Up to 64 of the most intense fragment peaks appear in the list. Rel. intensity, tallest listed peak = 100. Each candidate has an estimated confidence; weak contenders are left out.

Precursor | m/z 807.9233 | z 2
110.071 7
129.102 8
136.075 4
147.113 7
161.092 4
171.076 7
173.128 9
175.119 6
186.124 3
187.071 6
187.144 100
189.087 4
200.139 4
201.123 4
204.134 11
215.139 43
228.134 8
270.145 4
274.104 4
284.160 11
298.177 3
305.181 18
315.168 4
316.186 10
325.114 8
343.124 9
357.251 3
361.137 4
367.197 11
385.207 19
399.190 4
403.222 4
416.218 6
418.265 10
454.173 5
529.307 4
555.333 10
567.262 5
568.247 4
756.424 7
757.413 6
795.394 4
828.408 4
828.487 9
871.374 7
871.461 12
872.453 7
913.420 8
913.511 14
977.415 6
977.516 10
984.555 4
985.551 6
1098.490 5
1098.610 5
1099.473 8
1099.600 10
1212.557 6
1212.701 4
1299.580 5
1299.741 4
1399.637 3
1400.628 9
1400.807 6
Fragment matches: y1 (147.113); y2 (204.134); y3 (305.181); y4 (418.265); b2 (215.139); b3 (316.186); b4 (403.222); y1-H2O (129.102); y2-H2O (186.124); b3-H2O (298.177); b4-H2O (385.207); a2 (187.144); int TS-CO (161.092); int TS-H2O (171.076); int SL-CO (173.128); int TS (189.087); int SL (201.123); imm. H (110.071)
Proposed sequence: TITSLN(deam)LDSNHITGK, weak; alternatively TITSLNLDSN(deam)HITGK, weak
Source protein: Leiomodin-1 (LMOD1, P29536)
Measured neutral mass: 1613.832 Da

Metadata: Organism of origin: Homo sapiens. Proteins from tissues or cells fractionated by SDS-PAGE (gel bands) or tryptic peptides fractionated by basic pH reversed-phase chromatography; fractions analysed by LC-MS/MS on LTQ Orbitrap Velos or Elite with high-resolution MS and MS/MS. Recorded for this sample: clinical group: histologically normal; time: adult; material: colon; extract: SDS-PAGE gel protein fractionation; method: gel fractionation, LTQ Orbitrap Elite; fraction: 10. Digestion: trypsin. MS/MS fragmentation: HCD.